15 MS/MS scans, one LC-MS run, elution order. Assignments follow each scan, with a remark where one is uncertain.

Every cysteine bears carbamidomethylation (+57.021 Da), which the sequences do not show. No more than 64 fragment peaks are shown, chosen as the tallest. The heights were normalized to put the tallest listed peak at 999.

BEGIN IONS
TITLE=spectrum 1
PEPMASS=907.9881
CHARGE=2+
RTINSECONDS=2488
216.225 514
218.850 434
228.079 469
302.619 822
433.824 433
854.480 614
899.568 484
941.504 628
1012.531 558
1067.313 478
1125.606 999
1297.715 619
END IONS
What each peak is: 854.480 = y8; 941.504 = y9; 1012.531 = y10; 1125.606 = y11; 1297.715 = y13
Leading candidate: ATTTAATAIASPTPISPSR via the M+1 peak
Est. probability: 90%
PTMs: none | Bonds covered: 5 of 18

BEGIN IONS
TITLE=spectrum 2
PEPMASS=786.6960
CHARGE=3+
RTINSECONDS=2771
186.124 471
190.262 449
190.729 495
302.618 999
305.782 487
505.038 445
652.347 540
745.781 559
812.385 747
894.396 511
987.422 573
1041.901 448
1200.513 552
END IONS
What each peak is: 652.347 = y6; 812.385 = y7; 1200.513 = y10; 894.396 = y15^2; 987.422 = y16^2
Leading candidate: GVLNWNDTEKSWDCPVHGSR via the M+1 peak
Est. probability: 90%
PTMs: only the fixed ones | Bonds covered: 5 of 19

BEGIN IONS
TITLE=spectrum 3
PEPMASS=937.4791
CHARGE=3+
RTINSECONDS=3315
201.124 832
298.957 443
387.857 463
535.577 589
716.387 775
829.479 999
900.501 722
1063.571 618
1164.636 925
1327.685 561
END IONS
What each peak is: 716.387 = y7; 829.479 = y8; 900.501 = y9; 1063.571 = y10; 1164.636 = y11; 1327.685 = y12; 201.124 = b2
Leading candidate: SLADKVNKPESQDAYTYALADVANVK
Est. probability: 90%
PTMs: none | Bonds covered: 7 of 25

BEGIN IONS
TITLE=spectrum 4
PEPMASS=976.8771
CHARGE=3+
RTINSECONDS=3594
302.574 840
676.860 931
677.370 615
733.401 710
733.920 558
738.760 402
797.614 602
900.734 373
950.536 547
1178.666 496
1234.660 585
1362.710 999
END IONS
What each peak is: 950.536 = y9; 1234.660 = y13; 676.860 = b14^2; 733.401 = b15^2
Leading candidate: GLKESGARPGQTVAIVGAGGGLGSLALQYAK via the M+2 peak
Est. probability: 60%

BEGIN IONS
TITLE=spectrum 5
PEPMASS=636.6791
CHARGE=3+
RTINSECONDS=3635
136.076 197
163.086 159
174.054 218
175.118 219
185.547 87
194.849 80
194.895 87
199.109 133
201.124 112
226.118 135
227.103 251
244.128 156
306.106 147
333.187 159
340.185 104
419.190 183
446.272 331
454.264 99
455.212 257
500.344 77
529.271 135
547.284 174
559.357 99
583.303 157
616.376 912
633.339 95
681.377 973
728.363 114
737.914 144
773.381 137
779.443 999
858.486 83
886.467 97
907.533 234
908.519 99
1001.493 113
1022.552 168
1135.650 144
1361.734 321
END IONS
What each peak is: 175.118 = y1; 333.187 = y3; 446.272 = y4; 559.357 = y5; 616.376 = y6; 779.443 = y7; 907.533 = y8; 454.264 = y8^2; 1022.552 = y9; 1135.650 = y10; 1361.734 = y12; 681.377 = y12^2; 737.914 = y13^2; 547.284 = b4; 773.381 = b6; 886.467 = b7; 1001.493 = b8; 529.271 = b4-H2O; 201.124 = int IS; 227.103 = int PE; 244.128 = int DK; 306.106 = int W(+3.99)D; 340.185 = int IPE; 419.190 = int W(+3.99)DI; 455.212 = int DIPE; 583.303 = int PELDK; 136.076 = immonium Y
Leading candidate: KW(+3.99)DIPELDKYGIISAR
Est. probability: 85%
PTMs: oxidation to kynurenine on W2 | Bonds covered: 11 of 15

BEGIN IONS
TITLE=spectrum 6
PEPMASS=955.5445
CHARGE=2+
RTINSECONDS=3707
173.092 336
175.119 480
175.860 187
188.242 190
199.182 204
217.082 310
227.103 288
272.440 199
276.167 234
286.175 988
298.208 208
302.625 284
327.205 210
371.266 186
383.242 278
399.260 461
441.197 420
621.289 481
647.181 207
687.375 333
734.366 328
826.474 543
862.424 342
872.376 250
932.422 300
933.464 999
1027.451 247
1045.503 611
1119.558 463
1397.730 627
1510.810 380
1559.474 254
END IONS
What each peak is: 383.242 = y3; 826.474 = y8; 1397.730 = y13; 1510.810 = y14; 173.092 = b2; 286.175 = b3; 399.260 = b4; 371.266 = a4
Leading candidate: TALLLDNTQLGSSIVHVK via the M+1 peak
Est. probability: 90%
PTMs: none | Bonds covered: 6 of 17

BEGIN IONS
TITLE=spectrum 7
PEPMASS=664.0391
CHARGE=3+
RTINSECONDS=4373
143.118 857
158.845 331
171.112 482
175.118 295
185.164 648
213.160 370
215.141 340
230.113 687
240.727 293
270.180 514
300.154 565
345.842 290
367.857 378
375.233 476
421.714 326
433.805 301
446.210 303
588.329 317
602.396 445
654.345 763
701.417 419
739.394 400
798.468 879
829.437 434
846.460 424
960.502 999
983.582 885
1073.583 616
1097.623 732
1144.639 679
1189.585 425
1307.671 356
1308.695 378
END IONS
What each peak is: 175.118 = y1; 375.233 = y3; 602.396 = y5; 846.460 = y7; 960.502 = y8; 1073.583 = y9; 1144.639 = y10; 1307.671 = y11; 654.345 = y11^2; 739.394 = y13^2; 171.112 = b2; 270.180 = b3; 829.437 = y7-NH3; 143.118 = a2; 300.154 = int LEG
Leading candidate: GLVLEGLYALNEDKVSIR via the M+1 peak
Est. probability: 99%
PTMs: none | Bonds covered: 11 of 17

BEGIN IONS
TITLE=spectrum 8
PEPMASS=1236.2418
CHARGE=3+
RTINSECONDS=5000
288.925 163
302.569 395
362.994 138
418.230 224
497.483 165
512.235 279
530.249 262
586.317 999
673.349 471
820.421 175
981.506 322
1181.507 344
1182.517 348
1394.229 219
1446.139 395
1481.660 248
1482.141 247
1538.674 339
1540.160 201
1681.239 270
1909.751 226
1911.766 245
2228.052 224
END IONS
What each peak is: 418.230 = y4; 586.317 = y6; 673.349 = y7; 1181.507 = y11; 1182.517 = y23^2; 530.249 = b5; 512.235 = b5-H2O
Leading candidate: TLEDAVNAGVEAGLHFAVAAGNDNADACNYSPAAAEK via the M+3 peak
Est. probability: 20%
Runners-up: TLEDAVNAGVEAGLHFAVAAGN(+0.98)DNADACNYSPAAAEK via the M+2 peak (15%); TLEDAVNAGVEAGLHFAVAAGNDN(+0.98)ADACNYSPAAAEK via the M+2 peak (15%); TLEDAVNAGVEAGLHFAVAAGNDNADACN(+0.98)YSPAAAEK via the M+2 peak (10%)
The 1 Da shift has two readings: isotope or deamidation.

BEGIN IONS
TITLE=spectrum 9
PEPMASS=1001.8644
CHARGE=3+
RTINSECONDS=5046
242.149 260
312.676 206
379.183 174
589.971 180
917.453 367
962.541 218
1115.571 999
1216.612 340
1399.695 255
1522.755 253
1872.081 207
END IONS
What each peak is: 917.453 = y9; 1115.571 = y11; 1216.612 = y12; 242.149 = b3
Leading candidate: VAAIATGLAPAGEIVFFSATPTPSSSDVIGR via the M+1 peak
Est. probability: 60%

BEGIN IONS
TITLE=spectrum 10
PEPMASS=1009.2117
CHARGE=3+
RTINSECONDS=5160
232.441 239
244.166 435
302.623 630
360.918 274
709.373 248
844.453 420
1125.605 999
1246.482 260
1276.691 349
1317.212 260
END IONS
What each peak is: 244.166 = y2; 1276.691 = y11; 844.453 = b8; 1125.605 = b11
Leading candidate: KALDSLSEPLAPQVAEVVNSEFETLLPK via the M+1 peak
Est. probability: 60%

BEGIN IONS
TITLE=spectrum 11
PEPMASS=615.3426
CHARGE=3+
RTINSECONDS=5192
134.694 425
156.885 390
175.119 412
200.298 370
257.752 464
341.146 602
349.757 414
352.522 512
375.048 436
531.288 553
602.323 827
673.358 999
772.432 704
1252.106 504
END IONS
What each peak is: 175.119 = y1; 531.288 = y4; 602.323 = y5; 673.358 = y6; 772.432 = y7; 341.146 = b3-H2O
Leading candidate: ETQLFPIAGLVAAELNR via the M+2 peak
Est. probability: 90%
PTMs: none | Bonds covered: 5 of 16

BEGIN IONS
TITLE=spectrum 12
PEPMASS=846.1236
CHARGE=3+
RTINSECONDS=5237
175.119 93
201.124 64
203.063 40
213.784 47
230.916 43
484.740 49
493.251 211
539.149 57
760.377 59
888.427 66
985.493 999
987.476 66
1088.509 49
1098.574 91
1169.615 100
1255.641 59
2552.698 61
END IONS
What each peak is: 175.119 = y1; 760.377 = y6; 888.427 = y7; 985.493 = y8; 493.251 = y8^2; 1098.574 = y9; 1169.615 = y10; 484.740 = y8-NH3^2; 201.124 = int SL
Leading candidate: ASPEDIEKLASLLAIPQN(+0.98)VLEER
Est. probability: 75%
Runners-up: ASPEDIEKLASLLAIPQ(+0.98)NVLEER (5%)
Positional isomers that this scan does not fully resolve.

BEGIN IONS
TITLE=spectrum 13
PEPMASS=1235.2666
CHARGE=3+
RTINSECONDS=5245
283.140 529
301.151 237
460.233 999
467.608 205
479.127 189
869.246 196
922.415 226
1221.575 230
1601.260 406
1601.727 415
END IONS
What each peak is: 460.233 = y4; 922.415 = y8; 1221.575 = y10; 1601.260 = y28^2; 301.151 = b3; 283.140 = b3-H2O
Leading candidate: VNSISPGYIDTGLSDFVDQKTQDLWMSMIPMGR via the M+2 peak
Est. probability: 60%

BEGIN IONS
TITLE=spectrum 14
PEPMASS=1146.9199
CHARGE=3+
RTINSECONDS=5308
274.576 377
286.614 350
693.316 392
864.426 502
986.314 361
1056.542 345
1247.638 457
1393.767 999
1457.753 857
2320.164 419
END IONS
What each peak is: 864.426 = y7; 1247.638 = y11; 1457.753 = y13
Leading candidate: TAGYEVLNSFVNNAAIDSIPLVGNLSDVM(+15.99)LQR via the M+2 peak
Est. probability: 50%

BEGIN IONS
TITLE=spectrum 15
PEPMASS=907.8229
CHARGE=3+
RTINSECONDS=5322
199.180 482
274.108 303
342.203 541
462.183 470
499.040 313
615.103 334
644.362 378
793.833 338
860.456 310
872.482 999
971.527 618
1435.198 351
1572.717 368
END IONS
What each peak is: 644.362 = y7; 872.482 = y9; 342.203 = b3; 199.180 = a2
Leading candidate: LLDVYVDATAITSTGDLVDILNAGAAK via the M+2 peak
Est. probability: 60%

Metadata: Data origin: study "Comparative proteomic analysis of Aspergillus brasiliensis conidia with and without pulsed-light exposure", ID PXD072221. Species sampled: Aspergillus brasiliensis CBS 101740. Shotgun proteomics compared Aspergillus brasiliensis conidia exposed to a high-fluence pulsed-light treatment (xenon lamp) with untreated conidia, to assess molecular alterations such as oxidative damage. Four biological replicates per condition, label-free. Experimental condition: strain: CBS 101740; material: conidia; treatment: pulsed light; dose: 1.24 J/cm2. Digestion of the proteins employed trypsin. Data acquired on Q Exactive HF.